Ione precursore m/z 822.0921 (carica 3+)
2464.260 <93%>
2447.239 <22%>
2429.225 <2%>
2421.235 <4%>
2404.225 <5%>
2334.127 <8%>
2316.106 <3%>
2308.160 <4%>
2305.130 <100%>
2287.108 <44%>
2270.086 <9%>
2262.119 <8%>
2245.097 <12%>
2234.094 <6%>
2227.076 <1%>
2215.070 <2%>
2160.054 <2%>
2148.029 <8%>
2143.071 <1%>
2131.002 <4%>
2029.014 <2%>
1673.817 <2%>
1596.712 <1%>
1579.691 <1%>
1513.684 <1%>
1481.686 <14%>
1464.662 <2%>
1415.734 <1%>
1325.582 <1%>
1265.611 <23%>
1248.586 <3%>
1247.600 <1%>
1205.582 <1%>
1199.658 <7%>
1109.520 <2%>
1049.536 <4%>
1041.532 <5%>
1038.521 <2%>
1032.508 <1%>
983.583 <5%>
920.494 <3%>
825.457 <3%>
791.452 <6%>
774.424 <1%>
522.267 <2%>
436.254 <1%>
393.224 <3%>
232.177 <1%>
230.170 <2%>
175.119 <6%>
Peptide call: [TMTpro]-MK[TMTpro]DTDSEEEIREAFR
Confidence in the match: 0.99
Chemical formula: C92[13C]14H172N24[15N]4O36S
Calculated mass: 2463.2561 Da
Mass error: -0.7 ppm
Backbone bonds with an ion: 11 of 14
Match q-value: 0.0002
Annotation: 2464.260 parent, 1265.611 y(10), 1481.686 y(12), 1199.658 b(5), 175.119 y(1), 791.452 y(6), 983.583 b(3), 1049.536 y(8), 393.224 y(3), 920.494 y(7), 1248.586 y(10)-NH3, 1464.662 y(12)-NH3, 1673.817 b(9), 522.267 y(4), 2029.014 y(14), 436.254 b(1), 2143.071 b(13), 1579.691 y(13)-NH3, 1415.734 b(7), 1032.508 y(8)-NH3, 1596.712 y(13), 774.424 y(6)-NH3, 1247.600 y(10)-H2O

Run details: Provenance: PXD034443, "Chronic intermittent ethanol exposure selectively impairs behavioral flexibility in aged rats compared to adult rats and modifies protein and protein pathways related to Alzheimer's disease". Species: Rattus norvegicus. Sample details: material: hippocampus; time: aged (70 weeks old at start); tmt mix: ethanol gavage and water gavage rats; fraction: 20. Digestion: trypsin. Mass spectrometer: Q Exactive HF.